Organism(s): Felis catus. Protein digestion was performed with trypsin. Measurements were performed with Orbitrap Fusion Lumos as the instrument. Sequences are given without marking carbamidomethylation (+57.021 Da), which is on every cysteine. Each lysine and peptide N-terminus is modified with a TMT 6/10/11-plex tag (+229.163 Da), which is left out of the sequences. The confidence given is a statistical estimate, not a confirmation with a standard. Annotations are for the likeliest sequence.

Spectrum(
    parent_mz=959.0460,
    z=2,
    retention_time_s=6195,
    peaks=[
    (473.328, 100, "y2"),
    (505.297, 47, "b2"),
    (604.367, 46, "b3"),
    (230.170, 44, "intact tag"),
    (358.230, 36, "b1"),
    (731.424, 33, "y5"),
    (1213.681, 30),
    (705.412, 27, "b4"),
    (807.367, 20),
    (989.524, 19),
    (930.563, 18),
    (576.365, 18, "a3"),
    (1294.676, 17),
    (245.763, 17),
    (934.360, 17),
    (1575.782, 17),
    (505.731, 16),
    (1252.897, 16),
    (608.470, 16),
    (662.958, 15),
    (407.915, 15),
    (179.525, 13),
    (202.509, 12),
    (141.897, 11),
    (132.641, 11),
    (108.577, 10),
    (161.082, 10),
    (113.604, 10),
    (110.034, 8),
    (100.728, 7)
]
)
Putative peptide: QFVTPADVVSGNPK [90%]
Formula: C81[13C]8H143N19[15N]2O25; Calculated monoisotopic mass: 1916.0773 Da; Precursor mass error: +0.1 ppm; Matched intensity: 52%; Bond coverage: 6 of 13; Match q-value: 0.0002; Neutral mass: 1916.077 Da; Stretches of unproven order: P5-V9, S10-N12, P13-K14